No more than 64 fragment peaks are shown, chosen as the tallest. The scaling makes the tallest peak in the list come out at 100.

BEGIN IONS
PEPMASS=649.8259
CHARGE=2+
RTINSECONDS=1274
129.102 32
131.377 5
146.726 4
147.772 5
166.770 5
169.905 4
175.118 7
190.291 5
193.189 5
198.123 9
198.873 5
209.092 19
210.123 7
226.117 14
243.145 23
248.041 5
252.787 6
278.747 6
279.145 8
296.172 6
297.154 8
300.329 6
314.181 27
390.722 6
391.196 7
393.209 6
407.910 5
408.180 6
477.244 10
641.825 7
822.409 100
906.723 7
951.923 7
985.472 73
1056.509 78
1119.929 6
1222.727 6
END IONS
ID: NKAYPNTYATR
Estimated confidence: good
Modifications: none
Calculated mass: 1297.6415 Da
Bonds covered: 4 of 10
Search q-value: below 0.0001
Source protein: Peptidoglycan-binding LysM (Fjoh_2379, A5FHB6)
Observed mass: 1297.637 Da
Fragment ions: 175.118 = y1, 822.409 = y7, 985.472 = y8, 1056.509 = y9, 243.145 = b2, 314.181 = b3, 477.244 = b4, 226.117 = b2-NH3, 296.172 = b3-H2O, 297.154 = b3-NH3

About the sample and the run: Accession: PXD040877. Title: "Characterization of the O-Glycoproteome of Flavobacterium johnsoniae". Source species: Flavobacterium johnsoniae UW101. Sample conditions: strain: UW101; extract: SDS-PAGE gel bands, trypsin digest. Cleaved with trypsin. The mass spectrometer was Orbitrap Fusion Lumos.